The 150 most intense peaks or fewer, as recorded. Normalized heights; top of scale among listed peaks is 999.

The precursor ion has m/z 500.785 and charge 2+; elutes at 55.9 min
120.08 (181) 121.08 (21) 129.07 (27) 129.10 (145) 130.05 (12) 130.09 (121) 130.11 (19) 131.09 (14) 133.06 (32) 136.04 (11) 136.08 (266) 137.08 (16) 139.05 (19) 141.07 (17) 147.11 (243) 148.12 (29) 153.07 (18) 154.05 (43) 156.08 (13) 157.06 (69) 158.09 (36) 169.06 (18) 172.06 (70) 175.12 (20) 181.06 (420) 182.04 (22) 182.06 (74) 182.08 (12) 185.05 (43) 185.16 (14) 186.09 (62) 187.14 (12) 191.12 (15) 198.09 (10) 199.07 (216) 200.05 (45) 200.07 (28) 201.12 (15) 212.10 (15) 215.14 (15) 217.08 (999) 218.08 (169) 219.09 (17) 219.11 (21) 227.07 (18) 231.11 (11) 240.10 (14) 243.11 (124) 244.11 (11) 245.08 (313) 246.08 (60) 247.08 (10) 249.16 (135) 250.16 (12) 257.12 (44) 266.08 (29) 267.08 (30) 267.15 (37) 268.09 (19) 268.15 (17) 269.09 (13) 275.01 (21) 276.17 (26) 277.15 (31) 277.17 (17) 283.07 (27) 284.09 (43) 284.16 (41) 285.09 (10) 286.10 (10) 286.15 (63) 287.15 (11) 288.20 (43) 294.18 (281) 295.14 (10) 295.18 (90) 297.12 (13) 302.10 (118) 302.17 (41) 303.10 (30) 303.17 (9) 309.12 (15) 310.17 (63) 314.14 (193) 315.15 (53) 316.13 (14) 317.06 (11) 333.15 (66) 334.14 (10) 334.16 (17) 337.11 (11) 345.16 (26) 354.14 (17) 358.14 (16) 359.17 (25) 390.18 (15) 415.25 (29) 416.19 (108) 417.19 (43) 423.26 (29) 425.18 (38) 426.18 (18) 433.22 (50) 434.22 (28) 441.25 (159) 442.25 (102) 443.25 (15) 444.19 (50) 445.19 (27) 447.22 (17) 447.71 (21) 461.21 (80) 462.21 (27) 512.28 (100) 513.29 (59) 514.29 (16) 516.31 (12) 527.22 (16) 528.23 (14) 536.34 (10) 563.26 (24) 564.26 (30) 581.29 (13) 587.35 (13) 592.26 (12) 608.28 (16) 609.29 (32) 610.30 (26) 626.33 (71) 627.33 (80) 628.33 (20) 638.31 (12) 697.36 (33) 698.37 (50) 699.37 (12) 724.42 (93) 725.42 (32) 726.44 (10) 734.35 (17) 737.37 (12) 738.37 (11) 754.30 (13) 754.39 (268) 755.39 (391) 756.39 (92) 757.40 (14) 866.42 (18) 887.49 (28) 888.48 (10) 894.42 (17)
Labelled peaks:
147.11	y1 +K
310.17	y2 +Y
423.26	y3 +L
536.34	y4 +I
724.42	y6 +ST
887.49	y7 +Y
277.15	b2 +LY
129.10	y1-H2O
130.09	y1-NH3
249.16	a2
136.08	imm Y
130.11	y1-H2O M+1
131.09	y1-NH3 M+1
137.08	imm Y M+1
148.12	y1 M+1
250.16	a2 M+1
725.42	y6 M+1
888.48	y7 M+1
Proposed peptide: LYSTILYK - strong, 90%
Molecular formula: C49H77N9O13 | Monoisotopic mass: 999.5641 Da | Matched intensity: 15% | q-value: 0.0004 | Protein: Nebulin (Neb, A0A571BF58) | Residues: 5177-5184 | Protein's organism: Mus musculus | Precursor neutral mass: 999.555 Da | Order not fixed by the main ion series: S3-T4
Probable co-eluting peptide: DEGANAFFK/2 at m/z 499.73, with b2 245.08, y2 294.18, b3 302.10, y3 441.25, y4 512.28, y5 626.33, y6 697.36, y7 754.39

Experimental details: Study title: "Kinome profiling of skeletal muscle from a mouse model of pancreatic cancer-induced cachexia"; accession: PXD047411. Origin (species): Mus musculus. The sample: strain: C57BL/6J; material: quadriceps muscle; extract: multiplexed kinase inhibitor bead enrichment. Peptides were generated by digestion with trypsin. The peptide ions were fragmented by HCD; the mass spectrometer was Q Exactive HF.